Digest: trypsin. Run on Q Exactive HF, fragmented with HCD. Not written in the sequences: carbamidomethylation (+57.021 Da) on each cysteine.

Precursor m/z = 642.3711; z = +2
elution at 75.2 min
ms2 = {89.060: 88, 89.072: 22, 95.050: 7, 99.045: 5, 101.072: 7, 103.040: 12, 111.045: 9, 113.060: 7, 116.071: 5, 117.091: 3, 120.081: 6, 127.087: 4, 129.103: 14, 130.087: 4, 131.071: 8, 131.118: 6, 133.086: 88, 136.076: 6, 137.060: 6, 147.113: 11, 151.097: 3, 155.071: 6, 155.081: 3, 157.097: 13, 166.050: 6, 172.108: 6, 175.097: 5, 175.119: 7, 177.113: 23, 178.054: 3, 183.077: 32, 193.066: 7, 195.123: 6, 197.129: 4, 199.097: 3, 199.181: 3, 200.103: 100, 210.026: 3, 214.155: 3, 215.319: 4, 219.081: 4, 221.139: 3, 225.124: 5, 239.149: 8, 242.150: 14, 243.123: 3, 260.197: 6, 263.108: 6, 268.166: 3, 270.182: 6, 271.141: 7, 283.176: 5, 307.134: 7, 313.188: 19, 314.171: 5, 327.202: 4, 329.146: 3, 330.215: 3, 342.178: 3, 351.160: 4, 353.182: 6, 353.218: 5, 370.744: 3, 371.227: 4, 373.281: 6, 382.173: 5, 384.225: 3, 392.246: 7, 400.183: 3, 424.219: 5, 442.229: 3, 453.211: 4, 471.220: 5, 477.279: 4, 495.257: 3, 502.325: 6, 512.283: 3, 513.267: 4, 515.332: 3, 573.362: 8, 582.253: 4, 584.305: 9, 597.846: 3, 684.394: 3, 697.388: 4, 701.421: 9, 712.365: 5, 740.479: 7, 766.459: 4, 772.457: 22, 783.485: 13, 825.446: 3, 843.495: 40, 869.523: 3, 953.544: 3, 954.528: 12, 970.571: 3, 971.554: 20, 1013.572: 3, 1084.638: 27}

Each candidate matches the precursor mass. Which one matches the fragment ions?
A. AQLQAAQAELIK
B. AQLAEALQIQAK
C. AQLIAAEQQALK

Chosen: A (AQLQAAQAELIK). b and y ions matched: 13 for A, 10 for B and 8 for C.

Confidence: 0.99
Peak assignments: 200.10 -> b2; 843.50 -> y8; 183.08 -> b2-NH3; 1084.64 -> y10; 772.46 -> y7; 971.55 -> y9; 313.19 -> b3; 129.10 -> y1-H2O; 954.53 -> y9-NH3; 147.11 -> y1; 701.42 -> y6; 573.36 -> y5; 101.07 -> imm Q; 271.14 -> int(QAA); 502.33 -> y4; 373.28 -> y3; 172.11 -> a2; 260.20 -> y2; 424.22 -> b4-NH3; 314.17 -> int(AEL); 130.09 -> y1-NH3; 477.28 -> y9-H2O^2+; 495.26 -> b5-NH3; 384.23 -> int(LQAA); 342.18 -> int(AAQA); 512.28 -> b5; 329.15 -> int(QAE); 953.54 -> y9-H2O; 684.39 -> y6-NH3; 597.85 -> y11-H2O^2+; 442.23 -> int(QAEL); 400.18 -> int(AQAE)